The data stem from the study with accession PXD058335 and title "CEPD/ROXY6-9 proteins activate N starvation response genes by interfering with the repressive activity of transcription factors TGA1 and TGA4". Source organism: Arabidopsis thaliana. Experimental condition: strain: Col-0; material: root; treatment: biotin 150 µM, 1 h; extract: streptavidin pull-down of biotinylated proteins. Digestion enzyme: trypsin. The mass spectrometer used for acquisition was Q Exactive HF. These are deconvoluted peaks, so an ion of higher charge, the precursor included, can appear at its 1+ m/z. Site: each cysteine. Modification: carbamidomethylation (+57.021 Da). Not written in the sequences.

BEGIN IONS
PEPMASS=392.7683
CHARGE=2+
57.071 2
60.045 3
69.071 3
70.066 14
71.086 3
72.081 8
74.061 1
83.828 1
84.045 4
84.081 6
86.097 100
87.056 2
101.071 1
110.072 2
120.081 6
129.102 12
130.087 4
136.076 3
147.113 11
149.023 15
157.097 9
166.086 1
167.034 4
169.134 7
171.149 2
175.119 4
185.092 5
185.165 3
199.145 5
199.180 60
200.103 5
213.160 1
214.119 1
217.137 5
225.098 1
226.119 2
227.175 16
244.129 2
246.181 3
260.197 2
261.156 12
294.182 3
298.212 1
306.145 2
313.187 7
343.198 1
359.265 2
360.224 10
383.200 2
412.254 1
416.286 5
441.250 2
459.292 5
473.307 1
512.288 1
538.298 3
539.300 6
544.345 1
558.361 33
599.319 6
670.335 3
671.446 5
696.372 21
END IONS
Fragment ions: 72.08 immonium V, 84.08 immonium K-NH3, 86.10 immonium L/I, 87.06 immonium N, 129.10 y(1)-H2O, 130.09 y(1)-NH3, 147.11 y(1), 171.15 int. VV-CO, 185.17 int. IV-CO, 199.15 int. VV, 199.18 a(2), 213.16 int. IV, 214.12 int. VN, 227.18 b(2), 244.13 y(2)-NH3, 261.16 y(2), 298.21 int. VVV, 313.19 int. VVN, 343.20 y(3)-NH3, 360.22 y(3), 412.25 int. VVVN, 459.29 y(4), 558.36 y(5), 671.45 y(6)
Potential peptides:
#1 LIVVVNK (prob. 0.90)
PTMs: none | Error: +0.3 ppm | Precursor neutral mass: 783.522 Da | Residues the ladder does not order: none